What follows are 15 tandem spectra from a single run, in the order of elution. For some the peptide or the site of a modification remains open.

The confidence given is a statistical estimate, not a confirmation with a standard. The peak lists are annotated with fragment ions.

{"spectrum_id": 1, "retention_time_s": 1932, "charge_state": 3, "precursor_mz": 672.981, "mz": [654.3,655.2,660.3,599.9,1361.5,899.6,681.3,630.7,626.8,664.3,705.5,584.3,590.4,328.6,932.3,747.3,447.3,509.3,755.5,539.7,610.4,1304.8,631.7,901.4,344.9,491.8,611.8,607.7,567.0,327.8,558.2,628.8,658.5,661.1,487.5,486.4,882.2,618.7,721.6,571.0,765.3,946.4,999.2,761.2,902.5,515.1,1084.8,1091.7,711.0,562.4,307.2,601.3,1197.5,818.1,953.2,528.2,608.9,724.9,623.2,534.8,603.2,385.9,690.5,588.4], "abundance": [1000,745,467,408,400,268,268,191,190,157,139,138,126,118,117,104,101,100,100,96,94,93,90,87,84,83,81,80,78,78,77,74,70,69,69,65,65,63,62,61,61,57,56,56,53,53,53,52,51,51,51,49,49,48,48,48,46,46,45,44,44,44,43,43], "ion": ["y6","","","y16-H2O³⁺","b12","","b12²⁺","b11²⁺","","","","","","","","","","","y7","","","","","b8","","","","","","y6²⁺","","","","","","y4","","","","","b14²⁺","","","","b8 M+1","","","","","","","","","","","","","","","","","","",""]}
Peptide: AESQEKDLDDETPAPVDR via the M+2 peak (low)

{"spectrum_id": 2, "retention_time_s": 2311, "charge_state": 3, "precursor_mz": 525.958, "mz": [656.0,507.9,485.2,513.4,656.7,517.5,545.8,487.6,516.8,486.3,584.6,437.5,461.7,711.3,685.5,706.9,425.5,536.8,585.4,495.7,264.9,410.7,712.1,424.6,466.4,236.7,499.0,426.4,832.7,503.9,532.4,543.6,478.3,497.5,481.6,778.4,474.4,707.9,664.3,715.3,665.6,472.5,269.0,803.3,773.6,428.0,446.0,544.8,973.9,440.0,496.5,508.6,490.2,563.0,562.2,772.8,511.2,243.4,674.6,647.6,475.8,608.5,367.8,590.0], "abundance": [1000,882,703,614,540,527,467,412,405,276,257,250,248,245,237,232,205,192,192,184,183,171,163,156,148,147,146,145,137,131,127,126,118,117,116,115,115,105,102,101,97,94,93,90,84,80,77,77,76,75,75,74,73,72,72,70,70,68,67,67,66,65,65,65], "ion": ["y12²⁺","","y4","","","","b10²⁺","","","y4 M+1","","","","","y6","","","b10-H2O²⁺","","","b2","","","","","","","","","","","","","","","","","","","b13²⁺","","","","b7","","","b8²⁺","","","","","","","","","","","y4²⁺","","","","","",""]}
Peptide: YTARPVDSTVPLQK via the M+1 peak (low)

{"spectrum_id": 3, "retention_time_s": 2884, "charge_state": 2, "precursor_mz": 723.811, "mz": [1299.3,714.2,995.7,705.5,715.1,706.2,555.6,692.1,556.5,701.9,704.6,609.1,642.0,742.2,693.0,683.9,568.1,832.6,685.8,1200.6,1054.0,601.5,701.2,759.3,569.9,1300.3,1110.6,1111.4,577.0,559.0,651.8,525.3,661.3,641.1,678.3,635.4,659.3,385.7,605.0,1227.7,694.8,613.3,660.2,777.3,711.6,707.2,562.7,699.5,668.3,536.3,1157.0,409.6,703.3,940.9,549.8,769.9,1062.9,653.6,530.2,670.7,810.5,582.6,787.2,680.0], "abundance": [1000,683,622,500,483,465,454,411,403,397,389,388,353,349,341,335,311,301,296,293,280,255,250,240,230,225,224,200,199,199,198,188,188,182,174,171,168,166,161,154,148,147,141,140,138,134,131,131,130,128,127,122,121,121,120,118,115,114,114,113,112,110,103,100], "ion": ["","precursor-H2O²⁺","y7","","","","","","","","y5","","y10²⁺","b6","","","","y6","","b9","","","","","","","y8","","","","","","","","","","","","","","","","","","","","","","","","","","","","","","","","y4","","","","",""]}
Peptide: YGDDYQC(+71.04)HFVK via the M+1 peak (high)
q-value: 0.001
Taxon: Desulfovibrio falkowii
Residues the ladder does not order: G2-D3, H8-F9, V10-K11

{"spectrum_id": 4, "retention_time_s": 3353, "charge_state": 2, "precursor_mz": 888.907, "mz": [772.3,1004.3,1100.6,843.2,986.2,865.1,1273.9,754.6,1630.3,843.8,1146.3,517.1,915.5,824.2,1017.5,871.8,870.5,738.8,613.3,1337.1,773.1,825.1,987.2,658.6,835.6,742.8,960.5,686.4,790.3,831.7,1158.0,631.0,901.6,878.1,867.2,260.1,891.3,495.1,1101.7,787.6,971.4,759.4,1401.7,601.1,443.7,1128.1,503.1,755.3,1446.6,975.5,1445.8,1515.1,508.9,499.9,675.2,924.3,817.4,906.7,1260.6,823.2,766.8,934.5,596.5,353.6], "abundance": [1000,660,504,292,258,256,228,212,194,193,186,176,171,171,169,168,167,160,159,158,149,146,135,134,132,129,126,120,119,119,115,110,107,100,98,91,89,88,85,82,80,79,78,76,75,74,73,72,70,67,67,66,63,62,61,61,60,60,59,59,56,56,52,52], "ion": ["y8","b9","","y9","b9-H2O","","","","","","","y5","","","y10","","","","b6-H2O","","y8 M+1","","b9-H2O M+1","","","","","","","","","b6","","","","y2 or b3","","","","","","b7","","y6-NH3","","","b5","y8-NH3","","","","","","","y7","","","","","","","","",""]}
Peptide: DGSGWQQC(+71.04)APGTEGAIK via the M+1 peak (high)
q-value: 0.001
Taxon: Desulfovibrio falkowii
Residues the ladder does not order: D1-W5, G11-T12, E13-K17

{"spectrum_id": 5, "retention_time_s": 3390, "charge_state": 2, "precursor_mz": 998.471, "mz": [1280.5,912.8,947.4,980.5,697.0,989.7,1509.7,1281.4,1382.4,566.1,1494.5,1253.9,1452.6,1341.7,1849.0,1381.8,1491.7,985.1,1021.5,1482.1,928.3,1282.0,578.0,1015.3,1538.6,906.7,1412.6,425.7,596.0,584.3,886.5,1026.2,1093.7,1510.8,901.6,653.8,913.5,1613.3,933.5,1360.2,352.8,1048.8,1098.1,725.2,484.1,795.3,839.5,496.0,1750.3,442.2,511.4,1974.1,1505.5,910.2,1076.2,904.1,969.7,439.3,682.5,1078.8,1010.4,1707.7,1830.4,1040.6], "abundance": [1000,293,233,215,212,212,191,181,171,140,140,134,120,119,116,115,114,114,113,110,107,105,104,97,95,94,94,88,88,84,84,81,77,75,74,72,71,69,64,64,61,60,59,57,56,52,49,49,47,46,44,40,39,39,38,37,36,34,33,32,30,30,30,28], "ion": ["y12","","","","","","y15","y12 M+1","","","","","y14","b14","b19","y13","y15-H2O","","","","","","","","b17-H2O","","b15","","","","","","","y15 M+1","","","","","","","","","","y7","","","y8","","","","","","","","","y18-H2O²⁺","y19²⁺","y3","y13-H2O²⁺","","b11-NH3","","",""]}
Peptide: GISIDGATPSQENAASGEYK via the M+1 peak (high)
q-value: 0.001
Taxon: Desulfovibrio falkowii
Residues the ladder does not order: I2-D5, P9-E12, S16-G17, E18-Y19

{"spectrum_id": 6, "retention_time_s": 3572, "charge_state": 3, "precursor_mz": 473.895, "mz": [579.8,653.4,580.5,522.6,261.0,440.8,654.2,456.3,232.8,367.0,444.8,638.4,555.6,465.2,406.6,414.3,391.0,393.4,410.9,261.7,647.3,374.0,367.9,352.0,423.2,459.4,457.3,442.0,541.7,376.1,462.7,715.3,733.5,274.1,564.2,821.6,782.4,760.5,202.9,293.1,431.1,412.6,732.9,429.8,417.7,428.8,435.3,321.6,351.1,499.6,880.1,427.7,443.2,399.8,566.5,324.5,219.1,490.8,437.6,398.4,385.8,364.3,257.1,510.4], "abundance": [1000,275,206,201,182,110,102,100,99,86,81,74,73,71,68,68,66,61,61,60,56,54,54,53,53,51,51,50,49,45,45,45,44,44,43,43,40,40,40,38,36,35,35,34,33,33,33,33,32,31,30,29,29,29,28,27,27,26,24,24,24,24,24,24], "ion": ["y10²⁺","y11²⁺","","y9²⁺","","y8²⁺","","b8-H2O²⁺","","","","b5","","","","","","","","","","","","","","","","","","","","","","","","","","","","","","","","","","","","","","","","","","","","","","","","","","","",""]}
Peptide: LFDYVGHPEADR via the M+1 peak (high)
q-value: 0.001
Taxon: Desulfovibrio falkowii
Residues the ladder does not order: G6-R12

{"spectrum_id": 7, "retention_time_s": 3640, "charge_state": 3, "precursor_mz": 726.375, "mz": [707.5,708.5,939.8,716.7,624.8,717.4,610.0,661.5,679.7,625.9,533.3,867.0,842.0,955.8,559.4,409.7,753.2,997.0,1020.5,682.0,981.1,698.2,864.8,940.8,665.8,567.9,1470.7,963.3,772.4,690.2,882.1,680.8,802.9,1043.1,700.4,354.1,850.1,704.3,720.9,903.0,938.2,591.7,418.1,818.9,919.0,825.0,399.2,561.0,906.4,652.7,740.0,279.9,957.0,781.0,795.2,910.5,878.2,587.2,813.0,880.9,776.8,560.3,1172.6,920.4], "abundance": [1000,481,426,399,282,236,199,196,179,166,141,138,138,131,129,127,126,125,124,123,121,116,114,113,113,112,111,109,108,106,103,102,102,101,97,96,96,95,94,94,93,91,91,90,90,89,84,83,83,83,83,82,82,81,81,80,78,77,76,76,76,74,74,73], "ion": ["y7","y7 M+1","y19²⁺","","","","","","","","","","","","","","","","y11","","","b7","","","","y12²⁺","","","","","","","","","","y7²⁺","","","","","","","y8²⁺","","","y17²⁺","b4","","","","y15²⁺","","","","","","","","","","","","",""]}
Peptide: SPLTEGIKESNAGGQPGGHLAR via the M+1 peak (fairly high)
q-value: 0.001
Taxon: Desulfovibrio falkowii
Residues the ladder does not order: S1-L3, G6-I7, K8-S10, A12-G14, P16-R22

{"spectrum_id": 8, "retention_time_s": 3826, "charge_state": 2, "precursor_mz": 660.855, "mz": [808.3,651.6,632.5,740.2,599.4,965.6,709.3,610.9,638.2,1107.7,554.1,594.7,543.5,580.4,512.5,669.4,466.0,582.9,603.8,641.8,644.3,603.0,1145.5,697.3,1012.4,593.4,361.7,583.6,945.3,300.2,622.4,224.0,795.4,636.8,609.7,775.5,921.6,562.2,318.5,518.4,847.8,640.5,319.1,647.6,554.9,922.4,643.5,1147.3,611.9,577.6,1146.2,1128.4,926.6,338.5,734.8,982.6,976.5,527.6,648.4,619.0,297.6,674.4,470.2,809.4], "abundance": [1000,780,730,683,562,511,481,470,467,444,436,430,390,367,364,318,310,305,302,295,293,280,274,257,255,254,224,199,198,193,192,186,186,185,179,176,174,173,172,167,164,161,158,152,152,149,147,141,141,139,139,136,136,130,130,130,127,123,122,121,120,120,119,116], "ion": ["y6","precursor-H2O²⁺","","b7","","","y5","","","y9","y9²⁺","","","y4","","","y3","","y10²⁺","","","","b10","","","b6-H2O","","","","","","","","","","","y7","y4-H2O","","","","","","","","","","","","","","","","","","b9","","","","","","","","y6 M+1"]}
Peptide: LVGELVENQYR via the M+1 peak (high)
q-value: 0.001
Taxon: Desulfovibrio falkowii
Residues the ladder does not order: G3-E4

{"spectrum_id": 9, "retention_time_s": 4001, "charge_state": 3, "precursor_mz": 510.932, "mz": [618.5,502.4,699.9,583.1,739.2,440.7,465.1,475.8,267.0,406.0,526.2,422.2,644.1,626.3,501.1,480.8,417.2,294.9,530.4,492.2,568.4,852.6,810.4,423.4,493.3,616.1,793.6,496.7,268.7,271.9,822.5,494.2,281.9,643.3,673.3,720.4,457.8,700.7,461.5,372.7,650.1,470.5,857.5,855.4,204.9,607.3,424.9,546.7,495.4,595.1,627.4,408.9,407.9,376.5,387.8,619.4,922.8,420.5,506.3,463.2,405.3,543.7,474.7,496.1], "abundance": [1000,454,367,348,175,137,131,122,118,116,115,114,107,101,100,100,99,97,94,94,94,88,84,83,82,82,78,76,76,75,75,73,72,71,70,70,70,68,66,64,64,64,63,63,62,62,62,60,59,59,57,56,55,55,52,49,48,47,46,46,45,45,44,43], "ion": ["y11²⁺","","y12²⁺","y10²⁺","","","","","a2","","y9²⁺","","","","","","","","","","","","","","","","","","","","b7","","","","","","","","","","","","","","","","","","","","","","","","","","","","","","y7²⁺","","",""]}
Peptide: MYAIIETGGKQYR via the M+1 peak (fairly high)
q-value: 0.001
Taxon: Desulfovibrio falkowii
Residues the ladder does not order: I5-E6, G8-R13

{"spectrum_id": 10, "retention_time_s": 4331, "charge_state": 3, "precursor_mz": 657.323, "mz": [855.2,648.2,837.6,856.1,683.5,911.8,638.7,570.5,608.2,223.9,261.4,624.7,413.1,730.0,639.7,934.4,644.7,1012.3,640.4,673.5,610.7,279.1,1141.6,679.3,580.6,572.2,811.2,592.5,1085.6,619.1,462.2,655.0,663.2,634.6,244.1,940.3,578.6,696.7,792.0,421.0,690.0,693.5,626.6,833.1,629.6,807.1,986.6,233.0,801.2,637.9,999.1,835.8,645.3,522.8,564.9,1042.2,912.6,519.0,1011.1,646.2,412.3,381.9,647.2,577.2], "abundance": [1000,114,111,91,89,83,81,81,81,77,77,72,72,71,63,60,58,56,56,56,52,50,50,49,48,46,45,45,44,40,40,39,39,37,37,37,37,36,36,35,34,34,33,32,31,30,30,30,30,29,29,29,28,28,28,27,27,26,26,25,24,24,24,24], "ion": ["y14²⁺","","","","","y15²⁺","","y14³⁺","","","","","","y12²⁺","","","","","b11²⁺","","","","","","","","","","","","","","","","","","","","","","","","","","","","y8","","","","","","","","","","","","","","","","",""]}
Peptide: FISYDEIDKAPEEKER via the M+1 peak (high)
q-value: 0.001
Taxon: Desulfovibrio falkowii
Residues the ladder does not order: S3-Y4, D5-D8, K9-P11, E12-R16

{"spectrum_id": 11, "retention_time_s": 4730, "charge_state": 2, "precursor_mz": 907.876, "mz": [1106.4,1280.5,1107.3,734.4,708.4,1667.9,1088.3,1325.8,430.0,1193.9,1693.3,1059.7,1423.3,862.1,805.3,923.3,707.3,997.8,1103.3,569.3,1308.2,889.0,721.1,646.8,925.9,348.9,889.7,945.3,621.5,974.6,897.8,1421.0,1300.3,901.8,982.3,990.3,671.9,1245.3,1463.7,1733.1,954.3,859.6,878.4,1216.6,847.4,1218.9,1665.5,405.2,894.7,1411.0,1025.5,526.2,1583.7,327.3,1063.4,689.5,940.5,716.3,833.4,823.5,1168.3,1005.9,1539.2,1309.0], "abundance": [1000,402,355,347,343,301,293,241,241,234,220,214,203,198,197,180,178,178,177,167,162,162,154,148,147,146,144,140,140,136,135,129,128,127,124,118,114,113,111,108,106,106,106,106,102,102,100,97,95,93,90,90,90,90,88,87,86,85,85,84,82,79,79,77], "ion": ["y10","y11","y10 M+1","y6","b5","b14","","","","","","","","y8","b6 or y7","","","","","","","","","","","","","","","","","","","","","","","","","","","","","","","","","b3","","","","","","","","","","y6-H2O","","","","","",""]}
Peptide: C(+71.04)TEEC(+71.04)PFGALDDDEK via the M+1 peak (high)
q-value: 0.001
Taxon: Desulfovibrio falkowii
Residues the ladder does not order: C1-E3, P6-F7, G8-A9, L10-E14

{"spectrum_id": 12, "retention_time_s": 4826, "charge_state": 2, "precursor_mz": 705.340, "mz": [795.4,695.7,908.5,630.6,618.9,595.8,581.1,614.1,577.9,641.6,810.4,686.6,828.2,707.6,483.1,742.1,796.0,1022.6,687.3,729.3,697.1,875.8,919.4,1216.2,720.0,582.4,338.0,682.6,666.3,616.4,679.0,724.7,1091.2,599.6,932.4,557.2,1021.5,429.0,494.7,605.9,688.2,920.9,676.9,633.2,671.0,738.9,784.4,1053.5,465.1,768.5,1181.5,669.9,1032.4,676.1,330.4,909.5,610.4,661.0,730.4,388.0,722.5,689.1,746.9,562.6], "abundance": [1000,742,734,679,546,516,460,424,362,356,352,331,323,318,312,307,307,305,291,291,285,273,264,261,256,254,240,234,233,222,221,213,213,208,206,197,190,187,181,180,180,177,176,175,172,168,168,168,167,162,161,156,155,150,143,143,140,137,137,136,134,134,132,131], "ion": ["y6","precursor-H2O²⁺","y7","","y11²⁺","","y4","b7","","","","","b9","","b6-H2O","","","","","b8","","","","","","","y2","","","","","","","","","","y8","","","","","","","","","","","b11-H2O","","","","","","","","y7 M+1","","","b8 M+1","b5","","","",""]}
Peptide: GDGGTLLDVNEYR via the M+1 peak (high)
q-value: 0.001
Taxon: Desulfovibrio falkowii
Residues the ladder does not order: G1-D2, G3-T5, N10-E11, Y12-R13

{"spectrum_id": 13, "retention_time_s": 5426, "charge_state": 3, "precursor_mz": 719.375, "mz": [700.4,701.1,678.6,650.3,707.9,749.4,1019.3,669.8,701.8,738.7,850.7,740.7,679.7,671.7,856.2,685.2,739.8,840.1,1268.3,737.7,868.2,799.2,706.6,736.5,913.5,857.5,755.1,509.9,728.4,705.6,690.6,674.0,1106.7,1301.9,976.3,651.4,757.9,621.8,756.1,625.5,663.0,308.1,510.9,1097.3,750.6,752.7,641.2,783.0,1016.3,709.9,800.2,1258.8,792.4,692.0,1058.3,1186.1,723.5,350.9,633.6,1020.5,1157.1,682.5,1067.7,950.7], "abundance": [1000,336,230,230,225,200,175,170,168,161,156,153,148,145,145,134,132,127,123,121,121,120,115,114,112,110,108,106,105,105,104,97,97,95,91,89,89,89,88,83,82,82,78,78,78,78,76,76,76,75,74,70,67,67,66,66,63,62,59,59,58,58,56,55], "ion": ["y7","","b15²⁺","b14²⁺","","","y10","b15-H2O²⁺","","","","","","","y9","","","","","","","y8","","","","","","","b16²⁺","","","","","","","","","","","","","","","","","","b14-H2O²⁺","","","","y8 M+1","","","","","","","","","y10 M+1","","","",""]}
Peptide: IGVAGAHSGDLASYGVPSLNAAK via the M+1 peak (fairly high)
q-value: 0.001
Taxon: Desulfovibrio falkowii
Residues the ladder does not order: I1-S13, P17-K23

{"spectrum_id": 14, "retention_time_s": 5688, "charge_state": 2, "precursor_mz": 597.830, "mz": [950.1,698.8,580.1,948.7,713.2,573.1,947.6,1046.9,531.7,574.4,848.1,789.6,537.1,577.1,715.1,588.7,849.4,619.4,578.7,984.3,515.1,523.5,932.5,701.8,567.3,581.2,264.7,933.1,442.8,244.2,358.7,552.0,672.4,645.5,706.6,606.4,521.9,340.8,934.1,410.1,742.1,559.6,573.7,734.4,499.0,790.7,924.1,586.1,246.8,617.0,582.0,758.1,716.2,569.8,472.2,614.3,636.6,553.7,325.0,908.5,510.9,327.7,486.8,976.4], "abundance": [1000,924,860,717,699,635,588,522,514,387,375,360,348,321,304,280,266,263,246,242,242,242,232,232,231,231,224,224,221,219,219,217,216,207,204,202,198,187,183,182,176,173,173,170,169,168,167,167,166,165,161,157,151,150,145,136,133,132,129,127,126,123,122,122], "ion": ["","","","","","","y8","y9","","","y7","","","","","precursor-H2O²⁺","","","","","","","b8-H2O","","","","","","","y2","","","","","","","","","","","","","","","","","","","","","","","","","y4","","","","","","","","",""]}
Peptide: FVVFTQIDPK via the M+1 peak (high)
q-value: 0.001
Taxon: Desulfovibrio falkowii
Residues the ladder does not order: F4-Q6, I7-D8, P9-K10

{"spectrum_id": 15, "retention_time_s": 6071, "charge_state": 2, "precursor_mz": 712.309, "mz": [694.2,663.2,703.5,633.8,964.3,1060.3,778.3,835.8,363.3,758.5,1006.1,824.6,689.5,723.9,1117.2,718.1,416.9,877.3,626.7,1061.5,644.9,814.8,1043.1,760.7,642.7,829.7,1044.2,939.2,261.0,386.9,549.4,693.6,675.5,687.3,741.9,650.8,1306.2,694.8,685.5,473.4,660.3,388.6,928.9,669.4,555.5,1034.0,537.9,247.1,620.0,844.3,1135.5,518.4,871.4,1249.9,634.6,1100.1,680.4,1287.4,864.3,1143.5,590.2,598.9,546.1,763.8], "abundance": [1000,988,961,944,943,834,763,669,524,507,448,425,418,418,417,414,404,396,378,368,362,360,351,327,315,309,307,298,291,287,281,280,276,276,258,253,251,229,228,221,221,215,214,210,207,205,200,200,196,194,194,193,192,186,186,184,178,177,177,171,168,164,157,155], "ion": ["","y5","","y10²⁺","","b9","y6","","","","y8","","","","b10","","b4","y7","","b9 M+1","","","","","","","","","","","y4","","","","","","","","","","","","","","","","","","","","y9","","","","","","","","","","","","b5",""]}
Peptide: GVMEEVDNWGMR via the M+1 peak (high)
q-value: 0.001
Taxon: Desulfovibrio falkowii
Residues the ladder does not order: G1-V2, M11-R12

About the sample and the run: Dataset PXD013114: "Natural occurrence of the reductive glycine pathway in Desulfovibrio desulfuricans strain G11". The sample derives from Desulfovibrio falkowii. Tests whether Desulfovibrio desulfuricans strain G11 fixes CO2 through the reductive glycine pathway. Label-free proteomes of cells grown autotrophically (H2/CO2/sulphate) were compared with cells grown heterotrophically with added acetate (acetate/H2/CO2/sulphate), in biological replicates; only two heterotrophic runs are in this set. Cell pellets sonicated; 10 µg protein on C18 Empore stage-tip, DTT reduction, alkylation, on-tip trypsin digestion; nanoLC (Magic C18AQ) with LTQ-Orbitrap XL, label-free. The sample: strain: G11 (DSM 7057); material: cells; medium: heterotrophic (acetate/H2/CO2/sulphate); time: late exponential phase. For digestion, trypsin was used. Fragmentation mode: CID. Fragment m/z values are accurate only to about 0.5.